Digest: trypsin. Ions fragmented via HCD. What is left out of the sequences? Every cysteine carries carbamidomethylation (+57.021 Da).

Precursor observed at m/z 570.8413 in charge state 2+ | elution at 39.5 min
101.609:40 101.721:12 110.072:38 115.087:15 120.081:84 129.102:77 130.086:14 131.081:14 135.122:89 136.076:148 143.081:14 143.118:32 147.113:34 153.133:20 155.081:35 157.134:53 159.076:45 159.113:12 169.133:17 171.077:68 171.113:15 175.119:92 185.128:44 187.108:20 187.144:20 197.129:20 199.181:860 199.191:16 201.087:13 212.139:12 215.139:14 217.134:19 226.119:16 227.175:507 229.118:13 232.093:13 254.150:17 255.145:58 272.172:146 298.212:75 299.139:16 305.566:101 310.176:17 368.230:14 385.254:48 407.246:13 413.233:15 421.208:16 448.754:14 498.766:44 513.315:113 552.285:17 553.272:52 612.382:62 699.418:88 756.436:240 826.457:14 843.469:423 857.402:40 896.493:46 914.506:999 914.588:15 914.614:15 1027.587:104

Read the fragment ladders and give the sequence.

With a charge of 2+, the precursor at m/z 570.8413 amounts to 1139.668 Da as a neutral molecule.

Starting from water plus a proton (19.018), the y series reads from the C-terminus:
y1 175.119: +156.101 = R
y2 272.172: +97.053 = P
y3 385.254: +113.082 = L/I
y4 513.315: +128.061 = Q
y5 612.382: +99.067 = V
y6 699.418: +87.036 = S
y8 843.469: +144.051 = a gap (could be G + S, in either order)
y9 914.506: +71.037 = A
y10 1027.587: +113.081 = L/I
What remains between the final y ion and the whole peptide (MH+)? 113.09 = L/I

We read the b series from the N-terminus, starting from a proton (1.007):
b2 227.175: +226.168 = maybe L/I + L/I
b3 298.212: +71.037 = A

Putting the steps together: LLA<144.051>SVQLPR. This is not a full sequence. Each L may be isoleucine.

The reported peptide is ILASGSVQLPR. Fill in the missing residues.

SG accounts for the 144.051 gap (calc. 144.053).
Whole peptide: calculated 1139.666 Da, measured 1139.668.

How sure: 99%
Labelled peaks: internal AS-28 at 131.081, internal LA-28 at 157.134, internal AS at 159.076, internal SV-28 at 159.113, y1 at 175.119, internal LA at 185.128, internal SV at 187.108, a2 at 199.181, b2 at 227.175, internal SGS at 232.093, y2-17 at 255.145, y2 at 272.172, b3 at 298.212, y3-17 at 368.230, y3 at 385.254, y8-18^2 at 413.233, y9-18^2 at 448.754, y4 at 513.315, y5 at 612.382, y6 at 699.418, y8 at 843.469, y9-18 at 896.493, y9 at 914.506, y10 at 1027.587